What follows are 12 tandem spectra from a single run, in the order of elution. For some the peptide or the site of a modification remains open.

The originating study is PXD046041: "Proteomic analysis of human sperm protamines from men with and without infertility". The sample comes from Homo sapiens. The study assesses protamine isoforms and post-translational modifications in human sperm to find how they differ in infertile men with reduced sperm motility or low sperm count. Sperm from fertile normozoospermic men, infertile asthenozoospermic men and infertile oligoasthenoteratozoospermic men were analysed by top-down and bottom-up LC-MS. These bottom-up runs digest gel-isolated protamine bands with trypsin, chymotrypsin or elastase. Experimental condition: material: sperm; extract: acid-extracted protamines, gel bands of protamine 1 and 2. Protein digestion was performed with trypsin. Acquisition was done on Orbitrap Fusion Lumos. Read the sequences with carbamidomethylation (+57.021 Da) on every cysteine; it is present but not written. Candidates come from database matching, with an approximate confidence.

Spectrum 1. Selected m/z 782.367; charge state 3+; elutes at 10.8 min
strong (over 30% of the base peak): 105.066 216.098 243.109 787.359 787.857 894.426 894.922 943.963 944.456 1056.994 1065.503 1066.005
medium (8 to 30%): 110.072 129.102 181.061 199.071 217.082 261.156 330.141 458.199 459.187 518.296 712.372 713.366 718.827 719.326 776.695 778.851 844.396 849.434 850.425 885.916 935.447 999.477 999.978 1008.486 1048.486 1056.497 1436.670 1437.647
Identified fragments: y2 261.16, y4 518.30, y6 712.37, y7 849.43, y12 1437.65, y12^2 719.33, y13^2 787.86, y14^2 844.40, y15^2 894.92, y16^2 944.46, y17^2 1008.49, y18^2 1065.50, b2 216.10, b3 330.14, b4 458.20, y1-18 129.10, y13-18^2 778.85, y15-18^2 885.92, y16-18^2 935.45, y17-18^2 999.48, y17-17^2 999.98, y18-18^2 1056.50, y18-17^2 1056.99, b2-17 199.07, prec-17^3 776.70, int SQ[Deamidated] 217.08, int QN 243.11, Imm-H 110.07, y18^2 13C 1066.01
Leading candidate: SQNQVTIHSQ[Deamidated]DQEHGHKENK (confidence 0.50); alternatively SQNQVTIHSQDQ[Deamidated]EHGHKENK (confidence 0.40); alternatively SQNQ[Deamidated]VTIHSQDQEHGHKENK (confidence 0.05)

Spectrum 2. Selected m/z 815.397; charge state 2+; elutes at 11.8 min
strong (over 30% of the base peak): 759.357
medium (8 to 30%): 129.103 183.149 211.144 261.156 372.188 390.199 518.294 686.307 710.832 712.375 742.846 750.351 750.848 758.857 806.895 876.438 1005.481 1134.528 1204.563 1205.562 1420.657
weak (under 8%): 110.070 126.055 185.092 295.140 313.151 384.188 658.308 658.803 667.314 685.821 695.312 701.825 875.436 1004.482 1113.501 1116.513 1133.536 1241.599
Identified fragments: y2 261.16, y3 390.20, y4 518.29, y6 712.38, y7 875.44, y8 1004.48, y10 1204.56, y13^2 758.86, b2 211.14, y1-18 129.10, y3-18 372.19, a2 183.15, int PSQ-18 295.14, int PSQ 313.15, int PSQA 384.19, Imm-H 110.07
Leading candidate: IPSQAQ[Deamidated]EYGHKENK (confidence 0.98)

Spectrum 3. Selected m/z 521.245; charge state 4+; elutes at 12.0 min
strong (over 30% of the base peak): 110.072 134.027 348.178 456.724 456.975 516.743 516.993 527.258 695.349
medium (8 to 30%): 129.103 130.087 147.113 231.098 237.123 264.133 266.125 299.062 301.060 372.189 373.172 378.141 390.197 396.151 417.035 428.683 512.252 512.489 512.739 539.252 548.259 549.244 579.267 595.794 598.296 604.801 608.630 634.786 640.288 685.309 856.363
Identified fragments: y1 147.11, y3 390.20, y4 527.26, y4^2 264.13, y5 598.30, y6 695.35, y6^2 348.18, y16^3 608.63, y16^4 456.72, b3 396.15, y1-18 129.10, y1-17 130.09, y3-18 372.19, y3-17 373.17, y11-17^2 634.79, b3-18 378.14, b10-17^2 549.24, b12-18^2 685.31, a2 231.10, prec-18^4 516.74, prec-17^4 516.99, int HQ 266.13, Imm-H 110.07, y16^4 13C 456.98
Leading candidate: EEHSSKVQ[Deamidated]TSLCPAHQDK (confidence 0.45); alternatively none of these (confidence 0.55)

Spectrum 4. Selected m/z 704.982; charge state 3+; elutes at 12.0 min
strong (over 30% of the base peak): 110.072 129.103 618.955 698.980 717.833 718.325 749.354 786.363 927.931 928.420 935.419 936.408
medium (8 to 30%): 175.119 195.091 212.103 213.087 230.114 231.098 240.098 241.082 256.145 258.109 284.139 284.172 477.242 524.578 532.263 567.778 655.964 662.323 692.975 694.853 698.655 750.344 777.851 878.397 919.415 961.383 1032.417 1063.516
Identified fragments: y1 175.12, y4 477.24, y6 662.32, y7 749.35, y8 878.40, y9 935.42, y10 1063.52, y10^2 532.26, y11^2 567.78, y14^2 718.33, y17^2 928.42, b2 258.11, y15-18^2 777.85, y17-18^2 919.42, b2-18 240.10, b2-17 241.08, b8-18 961.38, b9-18 1032.42, a2 230.11, prec-18^3 698.98, int PW-28 256.15, int PW 284.14, Imm-H 110.07
Leading candidate: QEPWHGEN[Deamidated]AKGESGQSTNR (confidence 0.40); alternatively Q[Deamidated]EPWHGENAKGESGQSTNR (confidence 0.15); alternatively QEPWHGENAKGESGQSTNR via the M+1 peak (confidence 0.10); alternatively none of these (confidence 0.35)

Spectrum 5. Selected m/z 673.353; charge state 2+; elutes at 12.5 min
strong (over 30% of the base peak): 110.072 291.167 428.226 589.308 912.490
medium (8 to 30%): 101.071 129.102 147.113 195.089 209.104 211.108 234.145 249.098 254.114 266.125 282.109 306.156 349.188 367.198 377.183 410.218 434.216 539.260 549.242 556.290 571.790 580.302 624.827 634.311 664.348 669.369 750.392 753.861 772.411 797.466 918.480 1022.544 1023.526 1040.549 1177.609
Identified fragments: y1 147.11, y2 234.15, y3 291.17, y4 428.23, y5 556.29, y6 669.37, y7 797.47, y8 912.49, y9 1040.55, y10 1177.61, y10^2 589.31, y11^2 624.83, b3 306.16, b4 434.22, b5 549.24, b8 918.48, y1-18 129.10, y4-18 410.22, y5-17 539.26, y9-18 1022.54, y9-17 1023.53, y10-18^2 580.30, b7-18 772.41, prec-18^2 664.35, int HG 195.09, int AH 209.10, int HQ 266.13, Imm-Q 101.07, Imm-H 110.07
Leading candidate: PAHQDKLQHGSK (confidence 0.99)

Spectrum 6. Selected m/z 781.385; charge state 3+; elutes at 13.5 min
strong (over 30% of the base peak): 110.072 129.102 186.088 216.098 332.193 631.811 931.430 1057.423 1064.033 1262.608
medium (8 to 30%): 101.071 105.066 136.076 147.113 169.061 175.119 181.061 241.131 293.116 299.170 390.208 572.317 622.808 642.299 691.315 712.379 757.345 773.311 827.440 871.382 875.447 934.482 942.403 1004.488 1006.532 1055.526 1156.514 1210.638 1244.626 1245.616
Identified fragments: y1 147.11, y3 390.21, y6 712.38, y7 875.45, y8 1004.49, y17^2 1006.53, y18^2 1064.03, b2 216.10, b7 827.44, b11 1210.64, y1-18 129.10, y18-17^2 1055.53, Imm-Q 101.07, Imm-H 110.07, Imm-Y 136.08
Leading candidate: SQN[Deamidated]QVRIPSQAQEYGHKENK (confidence 0.75); alternatively SQNQ[Deamidated]VRIPSQAQEYGHKENK (confidence 0.10)

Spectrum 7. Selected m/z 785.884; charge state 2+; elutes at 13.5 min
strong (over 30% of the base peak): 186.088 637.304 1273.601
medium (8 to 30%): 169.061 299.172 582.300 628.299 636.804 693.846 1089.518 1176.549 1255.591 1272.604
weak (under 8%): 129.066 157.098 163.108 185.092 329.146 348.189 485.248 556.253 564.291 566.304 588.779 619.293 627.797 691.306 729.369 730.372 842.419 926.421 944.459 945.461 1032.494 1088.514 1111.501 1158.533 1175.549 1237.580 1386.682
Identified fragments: no assignments
Leading candidate: none found

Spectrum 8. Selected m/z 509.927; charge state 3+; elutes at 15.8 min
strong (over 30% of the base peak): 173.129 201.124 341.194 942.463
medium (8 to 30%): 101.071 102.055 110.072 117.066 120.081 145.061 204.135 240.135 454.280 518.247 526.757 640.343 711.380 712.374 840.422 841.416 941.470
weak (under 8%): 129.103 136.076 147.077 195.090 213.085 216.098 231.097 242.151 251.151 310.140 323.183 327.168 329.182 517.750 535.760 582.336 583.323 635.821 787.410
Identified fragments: y2 204.14, y3 341.19, y4 454.28, y5 582.34, y6 711.38, y7 840.42, y8 941.47, y9^2 535.76, y11^2 635.82, b2 145.06, y1-18 129.10, y3-18 323.18, y9-18^2 526.76, b3-18 240.14, b4-18 327.17, a2 117.07, int SI-28 173.13, int SI 201.12, int Q[Deamidated]T 231.10, int QI 242.15, int IH 251.15, Imm-Q 101.07, Imm-E 102.06, Imm-H 110.07
Leading candidate: GSISIQ[Deamidated]TEEQIHGK (confidence 0.95)

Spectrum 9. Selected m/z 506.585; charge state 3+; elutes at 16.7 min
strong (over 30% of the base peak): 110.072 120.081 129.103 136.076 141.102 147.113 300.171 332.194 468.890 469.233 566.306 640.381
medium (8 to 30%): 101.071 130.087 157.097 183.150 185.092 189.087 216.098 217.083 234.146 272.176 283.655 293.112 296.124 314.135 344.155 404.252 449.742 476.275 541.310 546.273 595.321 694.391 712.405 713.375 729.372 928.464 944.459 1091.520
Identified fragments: no assignments
Leading candidate: unknown

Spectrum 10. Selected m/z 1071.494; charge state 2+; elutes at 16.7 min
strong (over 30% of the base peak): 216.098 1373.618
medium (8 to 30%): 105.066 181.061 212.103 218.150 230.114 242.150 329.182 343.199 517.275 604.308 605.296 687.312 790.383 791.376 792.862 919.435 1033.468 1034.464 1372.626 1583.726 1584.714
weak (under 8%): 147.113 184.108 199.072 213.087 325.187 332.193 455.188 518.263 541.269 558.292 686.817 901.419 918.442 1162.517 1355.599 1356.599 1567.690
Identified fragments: y1 147.11, y2 218.15, y3 332.19, y5 517.28, y6 604.31, y7 790.38, y8 918.44, y9 1033.47, y10 1162.52, y12 1373.62, y12^2 687.31, y14 1584.71, y14^2 792.86, b2 216.10, b3 329.18, b5 558.29, y8-17 901.42, y12-18 1355.60, y12-17 1356.60, y14-17 1567.69, b2-17 199.07, b5-17 541.27, int PN-28 184.11, int PN 212.10, int QT 230.11, int QI 242.15, int IQT-18 325.19, int IQT 343.20, int NPNQ[Deamidated] 455.19
Leading candidate: SQIQTPNPNQ[Deamidated]DQWSGQNAK (confidence 0.50); alternatively SQIQTPNPNQDQ[Deamidated]WSGQNAK (confidence 0.30); alternatively SQIQTPNPNQDQWSGQ[Deamidated]NAK (confidence 0.10)

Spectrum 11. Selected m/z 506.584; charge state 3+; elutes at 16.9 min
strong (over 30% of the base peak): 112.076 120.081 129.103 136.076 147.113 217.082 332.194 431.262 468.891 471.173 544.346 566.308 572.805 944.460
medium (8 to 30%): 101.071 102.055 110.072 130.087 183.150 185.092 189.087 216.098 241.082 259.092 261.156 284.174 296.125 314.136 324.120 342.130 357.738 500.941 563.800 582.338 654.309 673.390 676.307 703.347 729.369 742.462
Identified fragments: no assignments
Leading candidate: unidentified

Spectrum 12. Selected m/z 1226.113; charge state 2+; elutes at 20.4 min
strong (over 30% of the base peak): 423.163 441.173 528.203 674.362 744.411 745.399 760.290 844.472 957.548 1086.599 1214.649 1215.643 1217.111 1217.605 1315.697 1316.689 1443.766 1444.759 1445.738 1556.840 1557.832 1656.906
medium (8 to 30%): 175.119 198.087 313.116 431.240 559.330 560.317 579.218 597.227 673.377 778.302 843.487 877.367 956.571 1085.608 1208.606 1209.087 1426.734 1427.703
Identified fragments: y1 175.12, y3 431.24, y4 559.33, y5 674.36, y6 745.40, y7 844.47, y8 957.55, y9 1086.60, y10 1215.64, y11 1316.69, y12 1444.76, y13 1557.83, y14 1656.91, y12-18 1426.73, y12-17 1427.70, b4-17 313.12, b5-17 441.17, b6-17 528.20, b8-17 778.30, b9-17 877.37, prec-18^2 1217.11, prec-17^2 1217.61
Leading candidate: QGGSQSSYVLQTEELVAN[Deamidated]KQQR (confidence 0.55); alternatively QGGSQSSYVLQTEELVANKQQ[Deamidated]R (confidence 0.05); alternatively QGGSQSSYVLQ[Deamidated]TEELVANKQQR (confidence 0.05); alternatively QGGSQSSYVLQTEELVANKQ[Deamidated]QR (confidence 0.05); alternatively none of these (confidence 0.30)